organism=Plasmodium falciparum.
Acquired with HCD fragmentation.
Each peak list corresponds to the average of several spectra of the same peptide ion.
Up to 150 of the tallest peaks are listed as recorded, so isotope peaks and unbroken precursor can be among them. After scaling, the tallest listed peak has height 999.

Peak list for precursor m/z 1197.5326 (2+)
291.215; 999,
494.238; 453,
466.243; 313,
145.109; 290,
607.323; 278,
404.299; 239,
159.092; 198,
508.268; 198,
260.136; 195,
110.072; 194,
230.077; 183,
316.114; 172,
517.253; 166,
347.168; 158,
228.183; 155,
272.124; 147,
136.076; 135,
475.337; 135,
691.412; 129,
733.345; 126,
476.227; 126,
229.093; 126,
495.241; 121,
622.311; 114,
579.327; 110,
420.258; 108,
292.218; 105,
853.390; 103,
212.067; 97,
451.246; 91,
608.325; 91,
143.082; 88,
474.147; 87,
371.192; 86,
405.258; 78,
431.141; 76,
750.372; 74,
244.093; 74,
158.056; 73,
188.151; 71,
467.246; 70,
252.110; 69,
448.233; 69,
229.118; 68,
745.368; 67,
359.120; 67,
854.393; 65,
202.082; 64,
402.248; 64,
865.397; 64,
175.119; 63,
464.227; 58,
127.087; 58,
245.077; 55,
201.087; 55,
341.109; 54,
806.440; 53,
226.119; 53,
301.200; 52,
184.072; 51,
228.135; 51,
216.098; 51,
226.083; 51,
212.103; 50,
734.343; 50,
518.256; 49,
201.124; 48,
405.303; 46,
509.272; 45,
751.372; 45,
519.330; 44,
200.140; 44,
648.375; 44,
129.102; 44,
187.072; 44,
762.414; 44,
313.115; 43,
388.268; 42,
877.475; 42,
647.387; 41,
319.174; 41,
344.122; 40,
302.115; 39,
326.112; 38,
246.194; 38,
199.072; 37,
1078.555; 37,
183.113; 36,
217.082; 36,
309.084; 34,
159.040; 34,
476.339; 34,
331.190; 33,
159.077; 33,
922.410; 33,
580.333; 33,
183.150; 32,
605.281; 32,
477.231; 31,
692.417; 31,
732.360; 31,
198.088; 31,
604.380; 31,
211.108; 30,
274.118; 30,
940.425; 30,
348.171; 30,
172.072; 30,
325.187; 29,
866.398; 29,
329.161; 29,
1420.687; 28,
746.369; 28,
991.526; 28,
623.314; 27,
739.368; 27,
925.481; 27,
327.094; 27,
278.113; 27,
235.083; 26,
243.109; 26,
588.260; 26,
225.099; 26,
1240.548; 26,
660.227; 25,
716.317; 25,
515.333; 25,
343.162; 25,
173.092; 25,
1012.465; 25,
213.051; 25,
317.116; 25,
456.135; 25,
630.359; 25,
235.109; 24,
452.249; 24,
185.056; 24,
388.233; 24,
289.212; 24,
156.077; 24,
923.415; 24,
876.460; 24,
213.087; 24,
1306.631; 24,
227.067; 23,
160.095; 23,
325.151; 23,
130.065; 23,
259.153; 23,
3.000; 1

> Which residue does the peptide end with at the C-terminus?
Lysine, i.e. K.

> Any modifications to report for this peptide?
Yes, report an iTRAQ 4-plex tag on the N-terminus, carbamidomethylation on C17 and an iTRAQ 4-plex tag on K18.

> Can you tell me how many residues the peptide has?
Its length is 18 residues.

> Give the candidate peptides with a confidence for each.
{"(+144.10)-DSFLMDSVDNNFDQNGC(+57.02)K(+144.10)": "99%"}

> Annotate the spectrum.
* 291.215 = y1+
* 494.238 = b3+
* 466.243 = a3+
* 145.109 = whole tag
* 607.323 = b4+
* 508.268 = y3+
* 260.136 = b1+
* 347.168 = b2+
* 733.345 = y5-NH3+
* 476.227 = b3-H2O+
* 495.241 = b3+ 13C
* 622.311 = y4+
* 579.327 = a4+
* 292.218 = y1+ 13C
* 853.390 = b6+
* 451.246 = y2+
* 608.325 = b4+ 13C
* 750.372 = y5+
* 467.246 = a3+ 13C
* 854.393 = b6+ 13C
* 865.397 = y6+
* 734.343 = y5-NH3+ 13C
* 509.272 = y3+ 13C
* 751.372 = y5+ 13C
* 319.174 = a2+
* 344.122 = internal-DNN
* 922.410 = b7-H2O+
* 580.333 = a4+ 13C
* 605.281 = y4-NH3+
* 477.231 = b3-H2O+ 13C
* 940.425 = b7+
* 348.171 = b2+ 13C
* 866.398 = y6+ 13C
* 329.161 = b2-H2O+
* 623.314 = y4+ 13C
* 1240.548 = y9+
* 1012.465 = y7+
* 452.249 = y2+ 13C
* 923.415 = b7-H2O+ 13C

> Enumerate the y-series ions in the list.
y1, y2, y3, y4, y5, y6, y7 and y9.